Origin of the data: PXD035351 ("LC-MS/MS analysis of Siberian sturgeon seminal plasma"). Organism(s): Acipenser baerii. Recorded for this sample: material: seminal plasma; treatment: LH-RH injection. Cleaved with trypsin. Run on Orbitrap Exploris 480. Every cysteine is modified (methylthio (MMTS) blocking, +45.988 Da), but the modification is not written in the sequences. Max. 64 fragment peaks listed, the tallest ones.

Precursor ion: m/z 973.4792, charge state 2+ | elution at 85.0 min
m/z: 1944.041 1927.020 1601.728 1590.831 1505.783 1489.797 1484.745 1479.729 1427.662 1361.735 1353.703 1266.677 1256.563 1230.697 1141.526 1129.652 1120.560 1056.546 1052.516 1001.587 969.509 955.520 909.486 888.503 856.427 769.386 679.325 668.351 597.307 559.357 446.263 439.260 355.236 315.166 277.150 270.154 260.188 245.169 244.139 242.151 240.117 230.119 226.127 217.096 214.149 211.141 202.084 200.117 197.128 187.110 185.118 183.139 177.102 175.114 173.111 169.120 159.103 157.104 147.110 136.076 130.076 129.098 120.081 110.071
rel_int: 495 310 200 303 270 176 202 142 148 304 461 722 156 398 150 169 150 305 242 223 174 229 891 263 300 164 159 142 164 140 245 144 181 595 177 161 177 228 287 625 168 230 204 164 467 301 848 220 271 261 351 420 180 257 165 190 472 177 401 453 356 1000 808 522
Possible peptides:
  SNIFMSPISISTAFAMTK	0.90
Calculated mass: 1944.9689 Da
Error: -12.9 ppm
Intensity explained: 27%
Bonds covered: 12 of 17
Neutral mass: 1944.944 Da
Peak labels: 147.110 y1 +K, 597.307 y5, 668.351 y6 +A, 769.386 y7 +T, 856.427 y8 +S, 969.509 y9 +I, 1056.546 y10 +S, 1266.677 y12 +PI, 1353.703 y13 +S, 1484.745 y14 +M, 202.084 b2 +SN, 315.166 b3 +I, 1479.729 b14-17, 120.081 imm(F)